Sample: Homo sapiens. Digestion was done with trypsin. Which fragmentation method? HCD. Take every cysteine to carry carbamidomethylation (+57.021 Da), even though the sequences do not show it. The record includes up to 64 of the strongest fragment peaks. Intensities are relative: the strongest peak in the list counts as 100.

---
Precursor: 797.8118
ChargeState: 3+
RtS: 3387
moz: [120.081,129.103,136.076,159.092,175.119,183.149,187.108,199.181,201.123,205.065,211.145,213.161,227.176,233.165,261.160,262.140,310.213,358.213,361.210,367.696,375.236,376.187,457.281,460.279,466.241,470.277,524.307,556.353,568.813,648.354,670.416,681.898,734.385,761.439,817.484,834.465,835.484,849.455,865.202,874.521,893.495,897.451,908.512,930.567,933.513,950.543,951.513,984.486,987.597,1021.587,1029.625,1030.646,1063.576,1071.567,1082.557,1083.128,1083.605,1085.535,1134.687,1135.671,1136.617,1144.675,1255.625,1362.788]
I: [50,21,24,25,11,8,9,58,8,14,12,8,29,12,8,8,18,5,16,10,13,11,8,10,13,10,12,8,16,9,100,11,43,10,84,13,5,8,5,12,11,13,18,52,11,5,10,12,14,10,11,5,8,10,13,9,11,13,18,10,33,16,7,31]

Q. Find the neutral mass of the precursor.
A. That works out to 2390.414 Da: (m/z − 1.00728) × 3.

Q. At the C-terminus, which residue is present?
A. Lysine, i.e. K.

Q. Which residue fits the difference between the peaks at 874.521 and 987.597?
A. Peak-to-peak difference 113.076; matches leucine or isoleucine (L/I), residue mass 113.084.

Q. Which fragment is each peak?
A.
mz,ion
262.14,y_2
361.21,y_3
460.28,y_4
670.42,y_6
817.48,y_7
930.57,y_8
1144.68,y_10
1083.13,y_18(2+)
227.18,b_2
470.28,b_4
761.44,b_6
874.52,b_7
987.60,b_8
1134.69,b_9
1362.79,b_11
681.90,b_11(2+)
129.10,y_1-H2O
457.28,y_8-NH3(2+)
199.18,a_2
183.15,internal PL-CO
211.15,internal PL
213.16,internal VL
233.17,internal LF-CO
261.16,internal LF
310.21,internal PLV
358.21,internal LFP
376.19,internal FLD
524.31,internal PLVVD
120.08,F immonium
136.08,Y immonium
159.09,W immonium

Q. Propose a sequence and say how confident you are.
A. IIWGYKILFLDVLFPLVVDK [near certain]

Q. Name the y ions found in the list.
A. y2, y3, y4, y6, y7, y8, y10 and y18.

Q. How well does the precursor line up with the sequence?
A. From the calculated m/z, 797.8079, an error of +4.9 ppm follows.

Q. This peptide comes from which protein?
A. UDP-glucose:glycoprotein glucosyltransferase 1 (UGGT1, Q9NYU2), residues 1334 to 1353.